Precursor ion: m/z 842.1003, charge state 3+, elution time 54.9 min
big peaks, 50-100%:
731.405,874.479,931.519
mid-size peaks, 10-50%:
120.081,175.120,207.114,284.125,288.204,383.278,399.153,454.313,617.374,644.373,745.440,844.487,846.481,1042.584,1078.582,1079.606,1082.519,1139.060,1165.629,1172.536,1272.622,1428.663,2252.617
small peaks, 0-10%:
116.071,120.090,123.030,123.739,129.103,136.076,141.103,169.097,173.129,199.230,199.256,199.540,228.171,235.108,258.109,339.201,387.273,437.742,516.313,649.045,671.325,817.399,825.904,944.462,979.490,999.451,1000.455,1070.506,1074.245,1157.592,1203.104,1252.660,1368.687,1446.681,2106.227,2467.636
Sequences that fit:
* RLIAYQEPADDSSFSLSQEVLR | 0.99
Mods: none
Elemental formula: C110H174N30O38
Error: +7.3 ppm
Explained intensity: 79%
Bonds covered: 18 of 21
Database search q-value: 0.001
Protein's organism: Homo sapiens
Neutral mass: 2523.279 Da
Fragment assignments:
F immonium: 120.081
Y immonium: 136.076
internal PA-CO: 141.103
internal PA: 169.097
y1: 175.120
internal AY-CO: 207.114
internal AY: 235.108
internal QE: 258.109
internal PAD: 284.125
y2: 288.204
b3: 383.278
y3: 387.273
internal PADD: 399.153
b7++: 437.742
b4: 454.313
y4: 516.313
b5: 617.374
y5: 644.373
b12-H2O++: 671.325
y6: 731.405
b6: 745.440
y15-NH3++: 817.399
y15++: 825.904
y7: 844.487
a7: 846.481
b7: 874.479
y8: 931.519
b9: 1042.584
y9: 1078.582
b10: 1157.592
y10: 1165.629
y11: 1252.660
b11: 1272.622
b13-H2O: 1428.663
b13: 1446.681

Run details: Organism of origin: Homo sapiens. Digestion was done with trypsin. MS/MS on Q Exactive, fragmentation by HCD.